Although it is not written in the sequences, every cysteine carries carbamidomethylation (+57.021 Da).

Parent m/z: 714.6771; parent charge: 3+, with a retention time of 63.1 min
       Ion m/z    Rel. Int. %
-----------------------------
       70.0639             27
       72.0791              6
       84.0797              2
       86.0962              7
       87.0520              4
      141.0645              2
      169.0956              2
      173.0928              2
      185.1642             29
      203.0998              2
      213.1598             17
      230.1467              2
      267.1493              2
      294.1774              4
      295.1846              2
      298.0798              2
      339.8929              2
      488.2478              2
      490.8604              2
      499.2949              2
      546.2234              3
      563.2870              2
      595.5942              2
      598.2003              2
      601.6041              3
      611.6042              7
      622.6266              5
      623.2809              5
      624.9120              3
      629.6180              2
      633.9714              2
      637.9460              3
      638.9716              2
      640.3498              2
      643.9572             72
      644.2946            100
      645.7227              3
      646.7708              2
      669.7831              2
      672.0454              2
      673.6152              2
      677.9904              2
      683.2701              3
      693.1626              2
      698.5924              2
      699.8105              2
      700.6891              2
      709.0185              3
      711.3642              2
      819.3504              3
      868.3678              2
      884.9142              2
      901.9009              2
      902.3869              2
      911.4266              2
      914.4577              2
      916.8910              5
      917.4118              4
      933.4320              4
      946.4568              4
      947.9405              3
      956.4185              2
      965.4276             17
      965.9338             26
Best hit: not identified

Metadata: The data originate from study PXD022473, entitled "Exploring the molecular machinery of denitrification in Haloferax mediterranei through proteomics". Sample organism: Haloferax mediterranei ATCC 33500. Sample details: strain: R-4 (ATCC 33500); material: membrane fraction (detergent micelles); genotype: wild type; treatment: anaerobic with 50 mM nitrate (denitrifying); time: 6 days anaerobic incubation; medium: 20% salt water with 0.5% yeast extract; extract: Triton X-100 solubilised membrane proteins; method: reversed-phase peptide LC, positive ESI QTOF, Auto MS/MS. For digestion, trypsin was used. Ion dissociation was performed by CID.